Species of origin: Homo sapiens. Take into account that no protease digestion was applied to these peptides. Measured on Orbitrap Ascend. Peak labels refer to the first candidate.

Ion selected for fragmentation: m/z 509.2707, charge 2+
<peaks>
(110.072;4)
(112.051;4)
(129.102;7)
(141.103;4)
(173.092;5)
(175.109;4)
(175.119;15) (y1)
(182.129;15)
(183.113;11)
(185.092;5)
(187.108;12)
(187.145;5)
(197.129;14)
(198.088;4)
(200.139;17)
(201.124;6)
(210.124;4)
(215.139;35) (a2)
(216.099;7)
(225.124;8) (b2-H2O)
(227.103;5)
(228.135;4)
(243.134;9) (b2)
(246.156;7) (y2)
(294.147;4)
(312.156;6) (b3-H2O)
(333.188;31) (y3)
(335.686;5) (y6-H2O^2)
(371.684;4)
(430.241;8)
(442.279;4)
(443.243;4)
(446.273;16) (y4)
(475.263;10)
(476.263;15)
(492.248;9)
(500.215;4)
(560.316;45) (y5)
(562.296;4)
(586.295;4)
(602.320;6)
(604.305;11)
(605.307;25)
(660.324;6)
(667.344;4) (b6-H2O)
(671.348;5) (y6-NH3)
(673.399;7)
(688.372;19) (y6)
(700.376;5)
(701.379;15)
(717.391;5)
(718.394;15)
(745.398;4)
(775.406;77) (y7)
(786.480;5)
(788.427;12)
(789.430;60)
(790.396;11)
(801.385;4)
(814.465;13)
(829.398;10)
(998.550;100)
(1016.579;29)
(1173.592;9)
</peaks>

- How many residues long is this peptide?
  Length: 9 residues.

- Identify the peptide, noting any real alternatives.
  1. ELSQNISAR [99%]
Probable co-eluting peptide: QVALETAQR (2+), giving 228.135 [b2] | 475.263 [y4] | 604.305 [y5] | 717.391 [y6] | 788.427 [y7]